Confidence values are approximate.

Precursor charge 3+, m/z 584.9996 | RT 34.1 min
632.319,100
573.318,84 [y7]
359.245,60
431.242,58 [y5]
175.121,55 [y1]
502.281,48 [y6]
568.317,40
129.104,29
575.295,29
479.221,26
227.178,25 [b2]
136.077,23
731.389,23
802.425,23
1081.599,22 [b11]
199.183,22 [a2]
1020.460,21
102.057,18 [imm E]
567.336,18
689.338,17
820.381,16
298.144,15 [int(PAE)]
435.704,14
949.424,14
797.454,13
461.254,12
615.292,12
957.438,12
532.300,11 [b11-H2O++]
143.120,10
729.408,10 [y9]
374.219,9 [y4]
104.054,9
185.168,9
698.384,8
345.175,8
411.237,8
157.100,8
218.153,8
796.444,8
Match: ILVKPAEEGSGVAAGGAAR
Match confidence: 90%
Theoretical neutral mass: 1751.9530 Da | Share of listed intensity explained: 40% | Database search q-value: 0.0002 | Protein's organism: Leuconostoc gelidum | Order not fixed by the main ion series: V3-S10, G16-A18
Probable co-eluting peptide: KGEM(+15.99)INMEAVGNGQTR (3+, m/z 584.29): y4 461.25, b5 575.30, y6 632.32, b6 689.34, y7 731.39, y8 802.43, b7 820.38, b8 949.42, b9 1020.46

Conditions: Sample details: material: bacterial cells; medium: meat simulation medium; time: exponential growth phase. Peptides were produced with trypsin as the protease. MS2 spectra: HCD, acquired on Q Exactive HF-X.